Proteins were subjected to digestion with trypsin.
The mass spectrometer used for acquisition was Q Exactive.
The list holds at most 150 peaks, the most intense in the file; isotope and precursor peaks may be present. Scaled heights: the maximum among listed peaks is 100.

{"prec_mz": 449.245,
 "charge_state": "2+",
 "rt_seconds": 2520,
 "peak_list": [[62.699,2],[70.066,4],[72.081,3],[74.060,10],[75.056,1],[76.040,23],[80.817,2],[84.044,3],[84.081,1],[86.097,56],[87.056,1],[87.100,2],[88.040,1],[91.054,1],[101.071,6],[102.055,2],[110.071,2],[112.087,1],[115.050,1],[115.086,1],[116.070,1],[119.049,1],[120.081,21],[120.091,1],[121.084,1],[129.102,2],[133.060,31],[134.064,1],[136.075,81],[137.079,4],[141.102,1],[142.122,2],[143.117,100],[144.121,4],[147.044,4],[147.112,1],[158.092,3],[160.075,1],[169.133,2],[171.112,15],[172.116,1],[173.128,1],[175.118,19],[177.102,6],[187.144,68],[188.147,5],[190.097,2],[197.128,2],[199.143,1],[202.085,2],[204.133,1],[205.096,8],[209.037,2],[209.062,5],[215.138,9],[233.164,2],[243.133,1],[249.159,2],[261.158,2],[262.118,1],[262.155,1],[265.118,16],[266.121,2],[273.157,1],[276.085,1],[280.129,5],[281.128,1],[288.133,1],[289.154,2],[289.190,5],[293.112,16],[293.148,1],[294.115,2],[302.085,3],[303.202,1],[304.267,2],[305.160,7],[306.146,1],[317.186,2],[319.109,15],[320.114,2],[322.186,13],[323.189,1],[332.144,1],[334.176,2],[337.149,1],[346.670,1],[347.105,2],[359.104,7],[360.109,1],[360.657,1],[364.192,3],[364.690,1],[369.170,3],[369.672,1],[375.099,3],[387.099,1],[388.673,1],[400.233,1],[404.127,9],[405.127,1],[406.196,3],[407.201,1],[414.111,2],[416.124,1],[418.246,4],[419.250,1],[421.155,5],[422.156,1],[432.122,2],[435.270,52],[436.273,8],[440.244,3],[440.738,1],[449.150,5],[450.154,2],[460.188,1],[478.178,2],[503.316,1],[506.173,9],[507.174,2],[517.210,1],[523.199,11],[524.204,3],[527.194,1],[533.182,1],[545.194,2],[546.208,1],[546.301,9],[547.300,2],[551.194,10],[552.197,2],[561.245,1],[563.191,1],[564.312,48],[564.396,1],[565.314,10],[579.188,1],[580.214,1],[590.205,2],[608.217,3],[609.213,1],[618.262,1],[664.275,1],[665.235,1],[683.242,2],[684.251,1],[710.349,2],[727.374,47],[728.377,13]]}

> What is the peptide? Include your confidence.
#1 GLYELFR | firm, 98%

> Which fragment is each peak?
imm(E-H2O)	84.04
imm(L/I)	86.10
imm(L/I) M+1	87.10
imm(E)	102.06
imm(R-NH3)	112.09
imm(F)	120.08
imm(F) M+1	121.08
imm(Y)	136.08
imm(Y) M+1	137.08
a2	143.12
a2 M+1	144.12
y1-NH3	158.09
b2	171.11
b2 M+1	172.12
y1	175.12
EL-CO internal	215.14
LF-CO internal	233.16
EL internal	243.13
LF internal	261.16
YE-CO internal	265.12
YE-CO internal M+1	266.12
YE internal	293.11
YE internal M+1	294.12
y2-NH3	305.16
y2	322.19
y2 M+1	323.19
b3	334.18
y5²⁺	364.19
y5²⁺ M+1	364.69
LYE internal	406.20
LYE internal M+1	407.20
y3-NH3	418.25
y3-NH3 M+1	419.25
y3	435.27
y3 M+1	436.27
y4-H2O	546.30
y4-H2O M+1	547.30
y4	564.31
y4 M+1	565.31
y5-NH3	710.35
y5	727.37
y5 M+1	728.38